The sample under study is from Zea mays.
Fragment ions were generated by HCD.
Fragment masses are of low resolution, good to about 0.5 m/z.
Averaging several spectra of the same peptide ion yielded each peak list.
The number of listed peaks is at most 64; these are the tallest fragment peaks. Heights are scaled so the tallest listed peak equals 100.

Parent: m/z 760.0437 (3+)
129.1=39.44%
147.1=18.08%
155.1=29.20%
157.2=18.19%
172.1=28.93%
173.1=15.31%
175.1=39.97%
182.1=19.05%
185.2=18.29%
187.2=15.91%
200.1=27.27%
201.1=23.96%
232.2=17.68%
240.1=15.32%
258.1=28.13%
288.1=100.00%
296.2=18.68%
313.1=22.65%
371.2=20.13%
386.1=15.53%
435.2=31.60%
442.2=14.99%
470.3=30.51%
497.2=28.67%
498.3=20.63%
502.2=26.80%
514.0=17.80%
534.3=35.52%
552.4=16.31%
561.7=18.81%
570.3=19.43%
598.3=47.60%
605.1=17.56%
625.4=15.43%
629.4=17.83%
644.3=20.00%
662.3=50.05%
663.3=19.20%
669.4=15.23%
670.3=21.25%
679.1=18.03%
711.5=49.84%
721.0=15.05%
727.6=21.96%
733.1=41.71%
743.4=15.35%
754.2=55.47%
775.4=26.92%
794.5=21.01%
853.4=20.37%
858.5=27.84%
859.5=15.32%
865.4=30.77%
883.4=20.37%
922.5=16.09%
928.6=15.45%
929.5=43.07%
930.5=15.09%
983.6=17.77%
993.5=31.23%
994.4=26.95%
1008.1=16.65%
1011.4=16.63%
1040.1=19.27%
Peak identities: y1 = 175.1 | y3 = 435.2 | y4 = 534.3 | y5 = 662.3 | y6 = 775.4 | y8 = 993.5 | y16(2+) = 983.6 | y17(2+) = 1040.1 | b2 = 200.1 | b3 = 313.1 | b12(2+) = 679.1 | y5-18 = 644.3 | b8-17 = 883.4 | b10-18(2+) = 570.3 | a2 = 172.1 | b5-18 or y8(2+) = 497.2 | a7 or b13-18(2+) = 743.4 | y7 or b16(2+) = 922.5 | y5+i = 663.3
Proposed sequence: QALSDKQEQEQAM[Oxidation]LQVLM[Oxidation]R - almost certain
PTMs: oxidation on M13 and oxidation on M18
Monoisotopic mass: 2277.1093 Da
Explained intensity: 30%